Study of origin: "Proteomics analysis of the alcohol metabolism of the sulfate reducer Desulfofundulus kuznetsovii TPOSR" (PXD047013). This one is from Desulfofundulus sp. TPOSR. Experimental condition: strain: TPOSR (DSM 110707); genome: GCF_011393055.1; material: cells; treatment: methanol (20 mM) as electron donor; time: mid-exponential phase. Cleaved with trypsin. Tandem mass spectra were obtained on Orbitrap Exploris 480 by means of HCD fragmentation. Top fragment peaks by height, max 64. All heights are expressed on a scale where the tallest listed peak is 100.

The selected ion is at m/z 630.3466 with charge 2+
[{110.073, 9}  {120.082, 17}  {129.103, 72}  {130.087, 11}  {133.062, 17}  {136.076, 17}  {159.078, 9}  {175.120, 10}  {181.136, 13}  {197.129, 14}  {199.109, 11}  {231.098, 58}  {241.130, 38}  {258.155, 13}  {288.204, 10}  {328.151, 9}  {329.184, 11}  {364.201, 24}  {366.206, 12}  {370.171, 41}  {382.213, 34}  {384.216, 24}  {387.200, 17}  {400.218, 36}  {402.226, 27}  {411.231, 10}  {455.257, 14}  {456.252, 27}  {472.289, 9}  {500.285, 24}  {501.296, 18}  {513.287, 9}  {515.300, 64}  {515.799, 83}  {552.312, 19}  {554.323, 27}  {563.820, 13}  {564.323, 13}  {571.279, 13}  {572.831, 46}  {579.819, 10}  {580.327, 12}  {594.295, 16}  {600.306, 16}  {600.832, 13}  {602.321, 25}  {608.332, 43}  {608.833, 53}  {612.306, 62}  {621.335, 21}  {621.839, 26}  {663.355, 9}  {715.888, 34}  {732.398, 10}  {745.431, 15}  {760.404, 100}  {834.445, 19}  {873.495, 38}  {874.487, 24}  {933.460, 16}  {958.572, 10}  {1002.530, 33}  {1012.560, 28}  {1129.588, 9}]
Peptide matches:
1. TRELPYLRPD	more likely than not, 75%
2. TREIPYLRPD	less likely, 20%
Observed mass: 1258.679 Da
Assignments under the best match:
- 760.404: b6
- 515.300: b8++
- 231.098: y2
- 370.171: b3-NH3
- 873.495: b7
- 241.130: b2-NH3
- 1002.530: y8
- 1012.560: b8-NH3
- 621.839: p-NH3++
- 500.285: b4
- 621.335: p-H2O++
- 136.076: imm Y
- 387.200: b3
- 258.155: b2
- 564.323: b9++ 13C
- 563.820: b9++
- 579.819: y9++
- 663.355: y5
- 472.289: a4